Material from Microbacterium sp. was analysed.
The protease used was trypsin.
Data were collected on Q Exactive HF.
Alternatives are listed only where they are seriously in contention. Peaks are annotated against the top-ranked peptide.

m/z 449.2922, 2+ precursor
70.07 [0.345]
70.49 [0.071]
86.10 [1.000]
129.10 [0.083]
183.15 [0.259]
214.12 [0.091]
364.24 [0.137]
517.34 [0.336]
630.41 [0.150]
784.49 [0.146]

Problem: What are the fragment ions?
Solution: 517.34 y5; 630.41 y6 +L; 364.24 y7^2 +P; 784.49 y8 +G; 129.10 y1-18; 70.07 immonium P; 86.10 immonium L/I

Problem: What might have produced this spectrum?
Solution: IGPLTVVAK (high, 99%)

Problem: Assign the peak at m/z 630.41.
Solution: m/z 630.41 corresponds to y6, i.e. the last 6 residues (LTVVAK), charge 1+.

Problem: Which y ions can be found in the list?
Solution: y5, y6, y7 and y8.